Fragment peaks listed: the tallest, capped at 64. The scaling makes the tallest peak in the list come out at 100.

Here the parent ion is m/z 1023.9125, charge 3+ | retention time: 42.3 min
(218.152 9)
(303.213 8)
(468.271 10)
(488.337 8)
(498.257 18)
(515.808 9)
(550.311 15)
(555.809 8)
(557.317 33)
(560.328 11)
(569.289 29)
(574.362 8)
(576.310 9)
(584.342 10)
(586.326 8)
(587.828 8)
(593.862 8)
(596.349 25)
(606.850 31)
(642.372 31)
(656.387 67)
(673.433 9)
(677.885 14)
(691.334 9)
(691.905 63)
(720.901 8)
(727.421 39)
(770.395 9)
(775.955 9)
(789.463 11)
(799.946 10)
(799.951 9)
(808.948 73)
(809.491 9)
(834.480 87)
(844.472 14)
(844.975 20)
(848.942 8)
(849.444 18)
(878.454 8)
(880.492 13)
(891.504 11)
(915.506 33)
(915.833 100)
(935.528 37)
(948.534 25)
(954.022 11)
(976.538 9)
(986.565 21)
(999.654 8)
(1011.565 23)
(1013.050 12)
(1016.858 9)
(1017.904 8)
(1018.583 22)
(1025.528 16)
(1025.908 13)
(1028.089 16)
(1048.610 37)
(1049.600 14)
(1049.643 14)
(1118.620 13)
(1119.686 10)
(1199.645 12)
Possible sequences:
#1 LLVPIHDLDPVVAAPLTDAALTPYSAIKR (90%)
Monoisotopic mass: 3068.7274 Da
Error: -3.8 ppm
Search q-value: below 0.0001
Annotation:
y(2)	303.213
y(8)^2	468.271
internal-PLTDA	498.257
y(9)-18^2	515.808
b(10)^2	557.317
y(10)^2	560.328
internal-PLTDAA	569.289
y(5)	574.362
internal-PIHDL	576.310
b(11)^2	606.850
b(12)^2	656.387
b(6)	673.433
internal-PIHDLD	691.334
b(13)^2	691.905
b(14)^2	727.421
b(15)^2	775.955
y(15)-18^2	799.951
y(15)^2	808.948
y(7)	834.480
y(16)^2	844.472
y(16)^2 iso1	844.975
y(26)^3	915.506
y(26)^3 iso1	915.833
y(8)	935.528
b(20)^2	1011.565
p-18^3	1017.904
y(20)-18^2	1018.583
y(9)	1048.610
b(22)^2	1118.620

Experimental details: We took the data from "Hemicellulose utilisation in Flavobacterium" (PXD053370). Species sampled: Flavobacterium sp. F52. Experimental condition: strain: DSM2064 (UW101); material: whole cells; medium: minimal A medium with xyloglucan. Enzyme: trypsin. Analysis was carried out on Orbitrap Fusion.